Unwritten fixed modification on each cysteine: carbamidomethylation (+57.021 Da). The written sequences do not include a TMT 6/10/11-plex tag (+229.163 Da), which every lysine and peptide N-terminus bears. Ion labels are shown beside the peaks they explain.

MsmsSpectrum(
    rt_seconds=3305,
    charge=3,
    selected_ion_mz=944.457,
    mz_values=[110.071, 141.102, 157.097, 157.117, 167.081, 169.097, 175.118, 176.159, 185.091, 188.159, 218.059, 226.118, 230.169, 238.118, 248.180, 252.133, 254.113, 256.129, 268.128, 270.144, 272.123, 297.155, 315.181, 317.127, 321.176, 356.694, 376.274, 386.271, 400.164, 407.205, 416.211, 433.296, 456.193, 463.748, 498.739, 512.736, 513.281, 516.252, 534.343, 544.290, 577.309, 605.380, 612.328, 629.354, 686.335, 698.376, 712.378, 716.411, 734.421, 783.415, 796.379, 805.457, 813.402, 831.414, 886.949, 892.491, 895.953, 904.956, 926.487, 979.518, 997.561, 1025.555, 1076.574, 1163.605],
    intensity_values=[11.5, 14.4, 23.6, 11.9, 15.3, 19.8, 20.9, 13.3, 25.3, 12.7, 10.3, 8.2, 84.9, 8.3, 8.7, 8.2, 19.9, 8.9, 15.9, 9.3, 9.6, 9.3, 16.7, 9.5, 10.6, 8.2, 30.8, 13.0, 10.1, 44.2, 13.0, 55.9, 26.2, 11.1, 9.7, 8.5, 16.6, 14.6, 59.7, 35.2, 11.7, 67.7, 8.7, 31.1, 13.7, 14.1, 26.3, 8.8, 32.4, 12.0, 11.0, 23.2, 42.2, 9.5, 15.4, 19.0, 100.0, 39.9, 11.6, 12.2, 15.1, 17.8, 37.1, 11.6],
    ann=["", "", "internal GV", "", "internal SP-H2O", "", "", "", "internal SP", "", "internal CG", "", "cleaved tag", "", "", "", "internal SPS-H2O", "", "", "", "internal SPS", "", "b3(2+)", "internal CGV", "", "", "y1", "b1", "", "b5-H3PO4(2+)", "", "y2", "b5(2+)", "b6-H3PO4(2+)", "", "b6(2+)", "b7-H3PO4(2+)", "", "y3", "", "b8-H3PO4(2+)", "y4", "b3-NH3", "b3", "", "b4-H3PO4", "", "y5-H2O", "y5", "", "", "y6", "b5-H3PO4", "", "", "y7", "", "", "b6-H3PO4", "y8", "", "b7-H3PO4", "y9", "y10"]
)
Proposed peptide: RQDS(+79.97)DLVQCGVTSPSSAEATGK - near certain
Modifications: phosphorylation on S4
Elemental formula: C107[13C]8H194N31[15N]2O45PS
Calculated monoisotopic mass: 2830.3574 Da
Cleavages seen: 14 of 21
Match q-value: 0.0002
Protein: Chromobox protein homolog 8 (CBX8, Q9HC52)
Position in protein: 253-274

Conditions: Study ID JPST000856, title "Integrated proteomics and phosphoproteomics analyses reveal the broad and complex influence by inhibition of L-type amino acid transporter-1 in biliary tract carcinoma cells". The analysed material came from Homo sapiens. Sample conditions: strain: KKU-100; material: biliary tract cancer cells; extract: IMAC phosphopeptide enrichment. The digestion used trypsin. The instrument in this experiment was Q Exactive.